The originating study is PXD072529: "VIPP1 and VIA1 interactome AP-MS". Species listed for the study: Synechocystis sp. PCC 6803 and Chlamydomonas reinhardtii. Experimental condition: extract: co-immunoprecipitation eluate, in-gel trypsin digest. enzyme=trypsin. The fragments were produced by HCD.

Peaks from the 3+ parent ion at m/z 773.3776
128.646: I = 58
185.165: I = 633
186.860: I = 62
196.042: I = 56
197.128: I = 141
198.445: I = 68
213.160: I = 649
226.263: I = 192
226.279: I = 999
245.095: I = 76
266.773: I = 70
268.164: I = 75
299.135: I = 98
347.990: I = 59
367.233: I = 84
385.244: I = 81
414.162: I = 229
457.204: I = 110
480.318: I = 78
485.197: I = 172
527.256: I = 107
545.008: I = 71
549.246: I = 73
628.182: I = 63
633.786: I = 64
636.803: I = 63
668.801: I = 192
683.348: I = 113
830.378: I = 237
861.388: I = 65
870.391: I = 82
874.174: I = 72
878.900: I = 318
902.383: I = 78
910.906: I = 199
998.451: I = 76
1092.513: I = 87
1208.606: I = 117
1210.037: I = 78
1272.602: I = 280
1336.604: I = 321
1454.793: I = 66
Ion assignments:
y4 527.256
y6 683.348
y7 830.378
y9 1092.513
y11 1336.604
y11^2+ 668.801
y16^2+ 910.906
b2 213.160
y11-CH4SO 1272.602
y11-CH4SO^2+ 636.803
y16-CH4SO^2+ 878.900
y16-NH3^2+ 902.383
b5-H2O 480.318
b12-H2O 1208.606
a2 185.165
PM[Oxidation] internal 245.095
PSN internal 299.135
PSND internal 414.162
PSNDA internal 485.197
Peptide candidates:
- VIITAPSNDAPM[Oxidation]YVM[Oxidation]GVNHEK 90%
Mods: oxidation on M12 and oxidation on M15
Formula: C100H160N26O33S2
Error: +1.2 ppm
Intensity explained: 59%
Backbone bonds with an ion: 7 of 20
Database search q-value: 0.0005
Observed mass: 2317.111 Da